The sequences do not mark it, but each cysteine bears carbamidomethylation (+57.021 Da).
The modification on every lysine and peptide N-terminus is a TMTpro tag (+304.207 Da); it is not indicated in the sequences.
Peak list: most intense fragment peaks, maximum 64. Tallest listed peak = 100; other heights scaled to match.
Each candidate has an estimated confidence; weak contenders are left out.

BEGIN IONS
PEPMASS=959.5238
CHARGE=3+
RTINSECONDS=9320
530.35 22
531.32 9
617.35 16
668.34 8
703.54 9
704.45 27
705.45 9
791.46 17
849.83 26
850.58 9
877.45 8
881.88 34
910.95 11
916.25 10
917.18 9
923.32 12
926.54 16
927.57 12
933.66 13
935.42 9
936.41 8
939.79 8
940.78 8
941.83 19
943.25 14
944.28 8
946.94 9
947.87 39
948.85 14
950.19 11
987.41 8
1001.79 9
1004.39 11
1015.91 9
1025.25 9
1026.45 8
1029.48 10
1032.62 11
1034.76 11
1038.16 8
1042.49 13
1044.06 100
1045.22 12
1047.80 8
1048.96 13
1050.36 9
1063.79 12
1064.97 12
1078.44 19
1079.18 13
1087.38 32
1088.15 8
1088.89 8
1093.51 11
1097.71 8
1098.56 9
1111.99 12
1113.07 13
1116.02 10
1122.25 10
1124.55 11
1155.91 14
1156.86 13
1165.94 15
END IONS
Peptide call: LLTAPELILDQWFQLSSSGPNSR
How sure: 0.90
Alternatives: none found
Chemical formula: C124[13C]7H207N31[15N]2O39 | Calculated mass: 2875.5404 Da | Precursor mass error: +3.2 ppm | Explained intensity: 35% | Source protein: Extended synaptotagmin-1 (ESYT1, Q9BSJ8) | Location: 564-586 | Protein's organism: Homo sapiens | Precursor neutral mass: 2875.550 Da
Peak assignments: 1044.06 b(15)++; 1087.38 b(16)++; 704.45 y(7); 849.83 b(12)++; 530.35 y(5); 791.46 y(8); 617.35 y(6); 1155.91 b(8); 923.32 b(13)++; 1032.62 y(10); 703.54 b(4); 705.45 y(7) M+1; 531.32 y(5) M+1; 987.41 b(14)++

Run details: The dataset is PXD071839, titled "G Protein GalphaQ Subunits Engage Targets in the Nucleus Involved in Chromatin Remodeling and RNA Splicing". The sample is from Homo sapiens. Proximity labeling screen to identify signaling partners of the G protein alpha subunit Galphaq in HEK293A cells using TurboID fused to wild-type or constitutively active (Q209L) Galphaq, with a plasma membrane-targeted TurboID-CaaX as a non-specific control, each in triplicate. Biotinylated proteins were captured by streptavidin and quantified by TMT10plex multiplexed LC-MS/MS. Sample conditions: strain: HEK293A; material: cells; extract: streptavidin pulldown of biotinylated proteins; multiplexed conditions: Galphaq(Q209L)-TurboID, Galphaq(wild type)-TurboID, TurboID-CaaX control. Proteins were cut into peptides with trypsin. Instrument: Orbitrap Fusion; fragmentation: CID. Fragment tolerance: 0.5 m/z.